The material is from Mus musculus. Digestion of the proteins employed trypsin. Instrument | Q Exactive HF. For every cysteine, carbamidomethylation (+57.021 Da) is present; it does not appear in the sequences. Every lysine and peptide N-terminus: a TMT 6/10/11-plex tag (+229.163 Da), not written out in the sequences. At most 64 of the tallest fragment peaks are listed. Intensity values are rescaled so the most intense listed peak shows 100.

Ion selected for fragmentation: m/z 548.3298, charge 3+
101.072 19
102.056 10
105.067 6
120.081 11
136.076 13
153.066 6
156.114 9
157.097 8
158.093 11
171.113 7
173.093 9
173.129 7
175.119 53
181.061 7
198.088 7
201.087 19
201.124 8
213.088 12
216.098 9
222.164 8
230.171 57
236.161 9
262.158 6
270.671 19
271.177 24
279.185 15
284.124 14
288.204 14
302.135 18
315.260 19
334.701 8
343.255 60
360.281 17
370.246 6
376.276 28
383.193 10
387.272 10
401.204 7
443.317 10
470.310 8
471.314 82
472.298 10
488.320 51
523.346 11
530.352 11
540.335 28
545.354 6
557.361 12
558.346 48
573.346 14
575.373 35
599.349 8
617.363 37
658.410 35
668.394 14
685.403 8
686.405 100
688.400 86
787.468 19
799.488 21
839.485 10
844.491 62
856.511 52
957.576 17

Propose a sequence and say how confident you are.
LQSQLGVAETVLR (prob. 0.99)

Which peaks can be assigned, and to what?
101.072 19 imm. Q
102.056 10 imm. E
105.067 6 unassigned
120.081 11 unassigned
136.076 13 unassigned
153.066 6 unassigned
156.114 9 unassigned
157.097 8 internal GV
158.093 11 y1-NH3+
171.113 7 internal LG
173.093 9 internal AE-CO
173.129 7 internal TV-CO
175.119 53 y1+
181.061 7 unassigned
198.088 7 internal QS-H2O
201.087 19 internal AE
201.124 8 internal TV
213.088 12 unassigned
216.098 9 internal QS
222.164 8 unassigned
230.171 57 whole tag
236.161 9 unassigned
262.158 6 unassigned
270.671 19 unassigned
271.177 24 y2-NH3+
279.185 15 unassigned
284.124 14 internal AET-H2O
288.204 14 y2+
302.135 18 internal AET
315.260 19 a1+
334.701 8 unassigned
343.255 60 b1+
360.281 17 unassigned
370.246 6 y3-NH3+
376.276 28 unassigned
383.193 10 unassigned
387.272 10 y3+
401.204 7 internal VAET
443.317 10 a2+
470.310 8 y4-H2O+
471.314 82 b2+
472.298 10 unassigned
488.320 51 y4+
523.346 11 unassigned
530.352 11 a3+
540.335 28 b3-H2O+
545.354 6 unassigned
557.361 12 unassigned
558.346 48 b3+
573.346 14 unassigned
575.373 35 unassigned
599.349 8 y5-H2O+
617.363 37 y5+
658.410 35 a4+
668.394 14 b4-H2O+
685.403 8 unassigned
686.405 100 b4+
688.400 86 y6+
787.468 19 y7+
799.488 21 b5+
839.485 10 b6-NH3+
844.491 62 y8+
856.511 52 b6+
957.576 17 y9+

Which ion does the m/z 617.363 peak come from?
Ion: y5+. m/z: 617.363. Corresponds to the last 5 residues (ETVLR), charge 1+.